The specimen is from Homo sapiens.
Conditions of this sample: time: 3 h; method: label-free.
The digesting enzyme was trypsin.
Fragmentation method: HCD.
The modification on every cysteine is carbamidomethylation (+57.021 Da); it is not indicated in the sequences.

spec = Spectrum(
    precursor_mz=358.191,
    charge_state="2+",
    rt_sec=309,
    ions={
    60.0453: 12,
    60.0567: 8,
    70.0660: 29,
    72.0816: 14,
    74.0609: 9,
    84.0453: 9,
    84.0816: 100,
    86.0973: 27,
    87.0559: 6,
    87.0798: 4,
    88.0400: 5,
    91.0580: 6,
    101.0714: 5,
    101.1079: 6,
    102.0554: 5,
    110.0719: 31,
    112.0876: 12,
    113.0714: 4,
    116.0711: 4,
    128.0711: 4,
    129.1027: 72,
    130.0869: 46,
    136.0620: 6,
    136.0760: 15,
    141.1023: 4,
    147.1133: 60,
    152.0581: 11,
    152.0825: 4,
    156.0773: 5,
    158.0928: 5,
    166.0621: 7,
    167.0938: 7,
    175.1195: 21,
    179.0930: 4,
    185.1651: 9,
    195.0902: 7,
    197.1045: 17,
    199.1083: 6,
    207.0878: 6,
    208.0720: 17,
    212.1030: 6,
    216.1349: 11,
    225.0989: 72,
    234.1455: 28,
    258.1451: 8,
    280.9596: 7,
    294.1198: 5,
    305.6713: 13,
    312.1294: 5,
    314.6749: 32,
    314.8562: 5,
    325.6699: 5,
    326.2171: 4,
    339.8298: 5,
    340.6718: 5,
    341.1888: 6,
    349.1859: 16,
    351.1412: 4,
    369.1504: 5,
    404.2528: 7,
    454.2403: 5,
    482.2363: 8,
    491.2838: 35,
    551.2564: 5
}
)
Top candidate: SHSGLSK, probability 0.99
PTMs: none
Molecular formula: C29H50N10O11
Theoretical neutral mass: 714.3661 Da
Bond coverage: 6 of 6
From protein: DnaJ homolog subfamily C member 17 (DNAJC17, Q9NVM6)
Location: 258-264
Protein's organism: Homo sapiens
Neutral mass: 714.367 Da
Annotation:
a1	60.0453
immonium K-17	84.0816
immonium L/I	86.0973
immonium K	101.1079
immonium H	110.0719
y1-18	129.1027
y1-17	130.0869
y1	147.1133
a2	197.1045
b2-18	207.0878
y2-18	216.1349
b2	225.0989
y2	234.1455
internal SGL	258.1451
b3-18	294.1198
y6-18^2	305.6713
b3	312.1294
y6^2	314.6749
prec-18^2	349.1859
b4-18	351.1412
b4	369.1504
y4	404.2528
a5	454.2403
b5	482.2363
y5	491.2838
b6-18	551.2564